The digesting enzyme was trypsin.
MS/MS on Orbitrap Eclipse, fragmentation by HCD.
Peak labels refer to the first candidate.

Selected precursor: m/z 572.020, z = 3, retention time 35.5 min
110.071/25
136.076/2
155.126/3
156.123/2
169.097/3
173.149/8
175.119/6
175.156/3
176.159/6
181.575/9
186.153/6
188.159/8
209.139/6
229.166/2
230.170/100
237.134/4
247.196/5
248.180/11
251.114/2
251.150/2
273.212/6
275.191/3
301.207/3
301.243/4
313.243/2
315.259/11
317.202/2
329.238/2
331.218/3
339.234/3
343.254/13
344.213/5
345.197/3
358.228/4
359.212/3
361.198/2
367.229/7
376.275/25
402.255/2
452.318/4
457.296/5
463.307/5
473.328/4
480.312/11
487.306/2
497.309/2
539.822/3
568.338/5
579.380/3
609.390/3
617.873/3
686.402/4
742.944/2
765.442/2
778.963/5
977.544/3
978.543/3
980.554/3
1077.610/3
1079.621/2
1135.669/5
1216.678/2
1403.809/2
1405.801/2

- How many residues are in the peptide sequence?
  Length: 9 residues.

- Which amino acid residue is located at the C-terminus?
  Lysine, i.e. K.

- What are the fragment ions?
  376.275 is y1+, 1135.669 is y6+, 568.338 is y6++, 617.873 is y7++, 686.402 is y8++, 343.254 is b1+, 480.312 is b2+, 579.380 is b3+, 765.442 is b5+, 315.259 is a1+, 452.318 is a2+, 110.071 is immonium H, 230.170 is cleaved tag

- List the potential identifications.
  (tmt)-LHVGEESK(tmt)K(tmt) - secure

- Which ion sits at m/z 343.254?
  The m/z 343.254 peak is b1+, meaning the first residue (L), charge 1+.

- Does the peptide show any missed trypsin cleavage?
  1 found, after K8.

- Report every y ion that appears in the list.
  y1, y6, y7 and y8.